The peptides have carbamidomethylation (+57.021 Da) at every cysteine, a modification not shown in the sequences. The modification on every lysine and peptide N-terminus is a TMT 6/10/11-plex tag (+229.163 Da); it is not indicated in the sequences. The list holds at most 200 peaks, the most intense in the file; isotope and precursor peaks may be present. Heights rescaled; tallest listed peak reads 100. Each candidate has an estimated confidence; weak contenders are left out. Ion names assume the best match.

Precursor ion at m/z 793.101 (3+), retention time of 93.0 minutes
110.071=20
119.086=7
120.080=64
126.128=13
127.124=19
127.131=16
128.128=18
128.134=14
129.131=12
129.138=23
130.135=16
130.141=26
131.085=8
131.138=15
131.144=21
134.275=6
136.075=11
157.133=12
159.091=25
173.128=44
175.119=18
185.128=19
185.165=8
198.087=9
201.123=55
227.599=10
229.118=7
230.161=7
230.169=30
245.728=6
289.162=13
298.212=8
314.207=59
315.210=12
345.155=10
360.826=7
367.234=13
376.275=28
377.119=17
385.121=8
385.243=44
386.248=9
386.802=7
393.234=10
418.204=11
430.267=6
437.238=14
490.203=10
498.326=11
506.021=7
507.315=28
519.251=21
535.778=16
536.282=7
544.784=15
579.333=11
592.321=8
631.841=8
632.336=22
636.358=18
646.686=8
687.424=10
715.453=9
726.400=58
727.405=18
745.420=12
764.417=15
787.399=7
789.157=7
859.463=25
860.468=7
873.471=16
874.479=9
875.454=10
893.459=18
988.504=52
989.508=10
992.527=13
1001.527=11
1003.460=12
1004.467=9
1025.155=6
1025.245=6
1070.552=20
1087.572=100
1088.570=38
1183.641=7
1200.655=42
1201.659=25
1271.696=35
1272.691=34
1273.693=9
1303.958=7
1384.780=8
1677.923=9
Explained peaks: 376.275: y1 +K, 507.315: y2 +M, 636.358: y3 +E, 764.417: y4 +Q, 893.459: y5 +E, 992.527: y6 +V, 393.234: b1 +Y, 579.333: b3 +SV, 726.400: b4 +F, 873.471: b5 +F, 1001.527: b6 +Q, 875.454: y5-H2O, 1070.552: b7-H2O, 1183.641: b8-H2O, 298.212: LAI internal, 385.243: SLAI internal, 120.080: Imm-F, 136.075: Imm-Y, 230.169: cleaved tag, 126.128: tag reporter, 127.124: tag reporter, 127.131: tag reporter, 128.128: tag reporter, 128.134: tag reporter, 129.131: tag reporter, 129.138: tag reporter, 130.135: tag reporter, 130.141: tag reporter, 131.138: tag reporter, 131.144: tag reporter, 386.248: SLAI internal M+1, 727.405: b4 M+1, 874.479: b5 M+1
Candidate sequences:
1) YSVFFQSLAIVEQEMK | 99%
Mods: only the fixed ones
Bond coverage: 11 of 15
Protein: 26S proteasome non-ATPase regulatory subunit 6 (Psmd6, Q99JI4)
Position in protein: 268-283
Neutral mass: 2376.281 Da

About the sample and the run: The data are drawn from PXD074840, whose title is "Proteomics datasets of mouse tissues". Sample organism: Mus musculus. Sample details: strain: C57BL/6N; sex: male and female mixed in TMT set. The proteins had been digested by trypsin. The instrument was Orbitrap Exploris 240, and the fragmentation method was HCD.